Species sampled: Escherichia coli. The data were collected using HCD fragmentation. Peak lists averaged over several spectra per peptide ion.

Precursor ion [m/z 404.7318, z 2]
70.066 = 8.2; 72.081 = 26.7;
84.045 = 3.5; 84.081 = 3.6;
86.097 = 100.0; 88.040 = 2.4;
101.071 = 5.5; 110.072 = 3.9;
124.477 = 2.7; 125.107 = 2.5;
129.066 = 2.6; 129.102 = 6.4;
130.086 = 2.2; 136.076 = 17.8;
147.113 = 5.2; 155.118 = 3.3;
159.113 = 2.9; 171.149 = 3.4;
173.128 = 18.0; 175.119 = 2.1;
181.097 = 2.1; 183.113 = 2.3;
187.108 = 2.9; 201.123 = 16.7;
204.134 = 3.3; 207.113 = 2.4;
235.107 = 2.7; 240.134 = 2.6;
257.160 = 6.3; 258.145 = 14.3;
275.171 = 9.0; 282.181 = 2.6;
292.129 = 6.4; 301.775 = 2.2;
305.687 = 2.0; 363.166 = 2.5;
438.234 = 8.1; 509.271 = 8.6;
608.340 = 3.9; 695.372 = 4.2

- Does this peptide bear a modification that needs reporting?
  No, nothing to report.

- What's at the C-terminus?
  Lysine (K)

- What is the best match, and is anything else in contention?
  LSVAYQK [99%]

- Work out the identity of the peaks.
  86.097 Imm-L/I; 72.081 Imm-V; 173.128 a2; 136.076 Imm-Y; 201.123 b2; 258.145 y2-NH3; 275.171 y2; 509.271 y4; 438.234 y3; 129.102 y1-H2O; 292.129 int. YQ; 257.160 y2-H2O; 101.071 Imm-Q; 147.113 y1; 695.372 y6; 608.340 y5; 84.081 Imm-K-NH3; 84.045 Imm-Q-NH3; 159.113 int. SV-CO; 187.108 int. SV; 235.107 int. AY; 282.181 b3-H2O; 363.166 int. AYQ; 207.113 int. AY-CO; 183.113 b2-H2O; 130.086 y1-NH3

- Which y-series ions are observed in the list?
  y1, y2, y3, y4, y5 and y6.

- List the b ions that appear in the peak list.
  b2.

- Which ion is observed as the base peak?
  m/z 86.097 = Imm-L/I; the immonium ion of leucine or isoleucine.